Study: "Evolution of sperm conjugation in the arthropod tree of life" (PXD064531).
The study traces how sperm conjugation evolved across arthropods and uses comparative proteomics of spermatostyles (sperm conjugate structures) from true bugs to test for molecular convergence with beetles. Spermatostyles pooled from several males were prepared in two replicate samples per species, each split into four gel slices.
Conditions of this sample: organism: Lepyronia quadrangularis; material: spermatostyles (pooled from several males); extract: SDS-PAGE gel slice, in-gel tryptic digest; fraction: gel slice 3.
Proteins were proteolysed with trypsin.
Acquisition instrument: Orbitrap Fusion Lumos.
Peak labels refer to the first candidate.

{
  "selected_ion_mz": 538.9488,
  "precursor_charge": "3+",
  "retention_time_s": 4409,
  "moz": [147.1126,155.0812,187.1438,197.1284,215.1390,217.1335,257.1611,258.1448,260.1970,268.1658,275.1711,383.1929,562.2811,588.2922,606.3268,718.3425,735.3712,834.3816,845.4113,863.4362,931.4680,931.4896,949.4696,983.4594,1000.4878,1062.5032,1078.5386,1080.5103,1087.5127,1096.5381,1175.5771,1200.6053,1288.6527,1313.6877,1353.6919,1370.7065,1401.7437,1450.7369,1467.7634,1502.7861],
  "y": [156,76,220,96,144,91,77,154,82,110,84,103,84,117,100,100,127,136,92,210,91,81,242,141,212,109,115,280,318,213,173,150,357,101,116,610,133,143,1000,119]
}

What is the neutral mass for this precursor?
1613.825 Da, from (m/z − 1.00728) × 3.

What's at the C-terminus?
It is lysine (K).

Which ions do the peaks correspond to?
- 147.1126: y1 +K
- 275.1711: y2 +Q
- 606.3268: y5 +SMI
- 735.3712: y6 +E
- 863.4362: y7 +Q
- 1000.4878: y8 +H
- 1087.5127: y9 +S
- 1200.6053: y10 +L
- 1313.6877: y11 +L
- 1370.7065: y12 +G
- 1467.7634: y13 +P
- 1096.5381: b10
- 257.1611: y2-18
- 258.1448: y2-17
- 718.3425: y6-17
- 845.4113: y7-18
- 983.4594: y8-17
- 1353.6919: y12-17
- 1078.5386: b10-18
- 217.1335: a2
- 155.0812: internal PG
- 268.1658: internal PGL

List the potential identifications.
  FPGLLSHQESMIQK (0.99)

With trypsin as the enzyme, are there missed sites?
No.